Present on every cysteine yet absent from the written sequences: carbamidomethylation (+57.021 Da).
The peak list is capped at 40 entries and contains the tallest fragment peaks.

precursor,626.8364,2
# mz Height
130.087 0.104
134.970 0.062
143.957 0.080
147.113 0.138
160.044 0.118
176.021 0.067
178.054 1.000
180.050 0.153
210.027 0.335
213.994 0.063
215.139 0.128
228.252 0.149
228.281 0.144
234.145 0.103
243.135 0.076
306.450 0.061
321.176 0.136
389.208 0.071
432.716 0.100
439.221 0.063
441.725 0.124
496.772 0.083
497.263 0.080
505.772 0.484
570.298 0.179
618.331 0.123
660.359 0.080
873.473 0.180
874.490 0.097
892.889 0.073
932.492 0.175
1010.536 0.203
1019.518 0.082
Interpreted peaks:
y1 +K: 147.11
y2 +S: 234.15
y3 +S: 321.18
y6 +PIE: 660.36
y8 +GR: 873.47
y9 +H: 1010.54
y9++: 505.77
y10++ +E: 570.30
b2 +IE: 243.14
b8: 932.49
b9 +S: 1019.52
y1-NH3: 130.09
y9-H2O++: 496.77
y9-NH3++: 497.26
a2: 215.14
p-NH3++: 618.33
Peptide: IEHGRPIESSK
Est. probability: 99%
Formula: C53H89N17O18
Monoisotopic mass: 1251.6571 Da
Mass error: +0.9 ppm
Cleavages seen: 7 of 10
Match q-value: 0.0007
Protein match: Ras-related protein Rab-1A (LOC112454287, A0A6J1PNR2)
Observed mass: 1251.658 Da
Stretches of unproven order: G4-R5, P6-E8

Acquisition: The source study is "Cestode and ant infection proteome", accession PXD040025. The analysed material came from Temnothorax nylanderi. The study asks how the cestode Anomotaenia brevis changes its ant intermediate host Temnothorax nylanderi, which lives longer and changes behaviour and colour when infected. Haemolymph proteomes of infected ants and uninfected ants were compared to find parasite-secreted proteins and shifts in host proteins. Protease: trypsin. For these measurements the instrument was Q Exactive HF and fragmentation was done by HCD.